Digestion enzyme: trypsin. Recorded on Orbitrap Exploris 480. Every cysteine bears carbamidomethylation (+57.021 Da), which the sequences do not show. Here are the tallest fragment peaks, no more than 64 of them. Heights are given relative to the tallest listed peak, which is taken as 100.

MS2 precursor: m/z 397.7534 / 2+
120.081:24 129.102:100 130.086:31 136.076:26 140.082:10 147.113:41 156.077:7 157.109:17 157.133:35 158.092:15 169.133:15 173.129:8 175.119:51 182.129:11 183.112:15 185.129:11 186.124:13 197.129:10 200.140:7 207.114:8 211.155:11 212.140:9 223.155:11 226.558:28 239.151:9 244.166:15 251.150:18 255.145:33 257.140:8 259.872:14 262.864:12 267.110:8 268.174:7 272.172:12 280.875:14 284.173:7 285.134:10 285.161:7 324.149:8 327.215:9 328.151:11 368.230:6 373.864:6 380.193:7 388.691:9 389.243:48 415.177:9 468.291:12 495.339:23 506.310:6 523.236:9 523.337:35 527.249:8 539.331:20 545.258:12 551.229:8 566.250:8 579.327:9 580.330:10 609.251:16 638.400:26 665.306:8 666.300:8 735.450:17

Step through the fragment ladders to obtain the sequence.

For the precursor at m/z 397.7534 in charge state 2+, the neutral mass is 793.492 Da.

Reading from the C-terminal end, the y series starts at water plus a proton (19.018):
y1 175.119: +156.101 = R
y2 272.172: +97.053 = P
y4 468.291: +196.119 = a gap (could be P + V, in either order)
y5 539.331: +71.040 = A
y6 638.400: +99.069 = V
From the last y ion to the intact peptide (MH+): 156.10 = R

Here is the b series, read from the N-terminus and starting from a proton (1.007):
b ion 327.215: +326.208 = a gap, left open
b ion 523.337: +196.122 = a gap (could be P + V, in either order)
The gap from the last b ion to the whole peptide (MH+, less water) is 253.15, which corresponds to a gap (could be P + R, in either order)

Sequence with mass gaps: RVA<196.122>PR.

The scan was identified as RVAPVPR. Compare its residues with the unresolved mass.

PV weighs 196.121, for the gap of 196.122.
Total: 793.492 Da calculated, 793.492 Da from the precursor.

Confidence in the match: almost certain, 98%
Assigned peaks: 157.109 -> y1-18 | 158.092 -> y1-17 | 175.119 -> y1 | 239.151 -> b2-17 | 255.145 -> y2-17 | 272.172 -> y2 | 327.215 -> b3 | 389.243 -> prec-17^2 | 468.291 -> y4 | 495.339 -> a5 | 506.310 -> b5-17 | 523.337 -> b5 | 539.331 -> y5 | 638.400 -> y6